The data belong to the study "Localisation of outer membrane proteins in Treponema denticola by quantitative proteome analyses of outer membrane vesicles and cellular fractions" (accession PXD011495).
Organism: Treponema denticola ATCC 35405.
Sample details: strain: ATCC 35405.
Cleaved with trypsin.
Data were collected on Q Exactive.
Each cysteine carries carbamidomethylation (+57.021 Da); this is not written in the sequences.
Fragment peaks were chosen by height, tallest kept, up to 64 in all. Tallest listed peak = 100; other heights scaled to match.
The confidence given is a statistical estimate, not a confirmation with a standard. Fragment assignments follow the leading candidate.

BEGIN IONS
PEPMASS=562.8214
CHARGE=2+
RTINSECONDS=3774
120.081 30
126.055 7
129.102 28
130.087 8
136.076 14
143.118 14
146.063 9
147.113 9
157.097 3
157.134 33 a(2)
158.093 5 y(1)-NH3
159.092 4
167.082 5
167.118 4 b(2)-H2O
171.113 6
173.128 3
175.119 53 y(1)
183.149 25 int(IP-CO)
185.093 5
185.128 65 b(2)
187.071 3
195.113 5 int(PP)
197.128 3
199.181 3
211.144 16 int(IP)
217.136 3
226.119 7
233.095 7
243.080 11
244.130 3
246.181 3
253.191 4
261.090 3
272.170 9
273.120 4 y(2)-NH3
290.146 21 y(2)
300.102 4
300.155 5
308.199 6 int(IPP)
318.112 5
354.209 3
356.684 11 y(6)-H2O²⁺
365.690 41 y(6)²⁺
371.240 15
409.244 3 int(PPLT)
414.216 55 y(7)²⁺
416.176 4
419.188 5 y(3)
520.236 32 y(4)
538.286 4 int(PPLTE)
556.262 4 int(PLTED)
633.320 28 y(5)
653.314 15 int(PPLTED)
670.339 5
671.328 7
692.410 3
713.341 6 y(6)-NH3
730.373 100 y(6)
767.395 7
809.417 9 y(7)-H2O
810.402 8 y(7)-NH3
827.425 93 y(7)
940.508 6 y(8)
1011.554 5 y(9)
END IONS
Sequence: IAIPPLTEDR
Confidence: 0.99
Lower-ranked matches: none close
Modifications: none
Formula: C50H85N13O16
Calculated monoisotopic mass: 1123.6237 Da
Precursor error: +4.0 ppm
Cleavages seen: 9 of 9
Protein match: Ribosome-recycling factor (frr, P61310)
Position in protein: 100-109
Organism: Treponema denticola
Order taken from the database: none